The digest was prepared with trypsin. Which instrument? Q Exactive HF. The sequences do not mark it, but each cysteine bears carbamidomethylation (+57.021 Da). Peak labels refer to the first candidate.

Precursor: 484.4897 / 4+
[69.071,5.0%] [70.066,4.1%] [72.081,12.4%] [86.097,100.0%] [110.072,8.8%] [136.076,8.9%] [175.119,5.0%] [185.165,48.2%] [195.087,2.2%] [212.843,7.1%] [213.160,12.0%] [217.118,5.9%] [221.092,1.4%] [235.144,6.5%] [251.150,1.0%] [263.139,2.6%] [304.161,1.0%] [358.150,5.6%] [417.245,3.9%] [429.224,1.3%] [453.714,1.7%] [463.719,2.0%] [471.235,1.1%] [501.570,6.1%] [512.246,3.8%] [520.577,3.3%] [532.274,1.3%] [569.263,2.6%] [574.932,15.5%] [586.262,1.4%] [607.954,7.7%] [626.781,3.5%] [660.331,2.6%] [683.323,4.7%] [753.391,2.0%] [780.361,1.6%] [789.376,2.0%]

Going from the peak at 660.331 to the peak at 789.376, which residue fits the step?
A difference of 129.045 is observed; it matches glutamate (E), residue mass 129.043.

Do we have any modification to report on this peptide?
No, none.

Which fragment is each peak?
175.12: y1
304.16: y2
417.25: y3
532.27: y4
660.33: y5
789.38: y6
463.72: y7²⁺
512.25: y8²⁺
569.26: y9²⁺
626.78: y10²⁺
683.32: y11²⁺
501.57: y12³⁺
780.36: y13²⁺
520.58: y13³⁺
574.93: y14³⁺
607.95: y15³⁺
213.16: b2
185.17: a2
195.09: int GH
221.09: int YG
235.14: int VY-CO
251.15: int HL
263.14: int VY
358.15: int YGH
471.24: int YGHL
70.07: immonium P
72.08: immonium V
86.10: immonium L/I
110.07: immonium H
136.08: immonium Y

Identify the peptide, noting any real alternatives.
IVYGHLDNPHEQDIER
Assignment confidence: high

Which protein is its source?
Aconitate hydratase, mitochondrial (CNAG_01137, J9VL89), residues 74 to 89.

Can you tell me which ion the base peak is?
It is immonium L/I at m/z 86.097: the immonium ion of leucine or isoleucine.

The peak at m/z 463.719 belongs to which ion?
m/z 463.719 is assigned as y7²⁺, that is, the last 7 residues (HEQDIER), charge 2+.

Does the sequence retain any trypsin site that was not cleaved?
No site was missed.